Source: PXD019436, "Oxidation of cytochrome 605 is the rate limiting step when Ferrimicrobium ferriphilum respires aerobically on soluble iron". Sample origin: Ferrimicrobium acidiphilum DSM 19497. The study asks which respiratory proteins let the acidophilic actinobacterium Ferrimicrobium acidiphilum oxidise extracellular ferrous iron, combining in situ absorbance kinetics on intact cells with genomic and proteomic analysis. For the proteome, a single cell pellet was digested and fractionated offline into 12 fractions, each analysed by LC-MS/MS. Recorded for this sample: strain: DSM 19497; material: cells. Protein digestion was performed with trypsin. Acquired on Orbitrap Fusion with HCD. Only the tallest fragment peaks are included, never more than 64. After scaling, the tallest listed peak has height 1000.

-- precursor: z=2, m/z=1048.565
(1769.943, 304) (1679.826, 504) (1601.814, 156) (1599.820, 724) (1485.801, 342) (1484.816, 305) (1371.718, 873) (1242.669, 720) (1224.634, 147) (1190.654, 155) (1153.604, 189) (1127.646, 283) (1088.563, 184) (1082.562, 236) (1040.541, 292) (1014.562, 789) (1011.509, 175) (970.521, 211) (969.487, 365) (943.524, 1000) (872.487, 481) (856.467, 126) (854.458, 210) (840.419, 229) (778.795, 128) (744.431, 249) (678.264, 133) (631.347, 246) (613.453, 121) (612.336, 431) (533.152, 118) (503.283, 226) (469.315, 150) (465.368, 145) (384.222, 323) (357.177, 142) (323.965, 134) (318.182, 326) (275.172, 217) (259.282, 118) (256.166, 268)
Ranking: {"LAAAGLDLEDLAAQLQVEGAK": 0.99}
Share of listed intensity explained: 70% | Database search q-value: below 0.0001 | Protein: Transaldolase (tal, A0A0D8FYC5) | Protein positions: 318-338 | Species: Ferrimicrobium acidiphilum | Residues whose order the peaks leave open: L1-A3, V17-E18, G19-K21
What each peak is:
ion	m/z
b3	256.166
y3	275.172
internal QVE	357.177
b5	384.222
y5	503.283
b7	612.336
y6	631.347
y7	744.431
b9	854.458
y8	872.487
y9	943.524
b10	969.487
y10	1014.562
b11	1082.562
y11	1127.646
b12	1153.604
b13	1224.634
y12	1242.669
y13	1371.718
y14	1484.816
y15	1599.820
y17	1769.943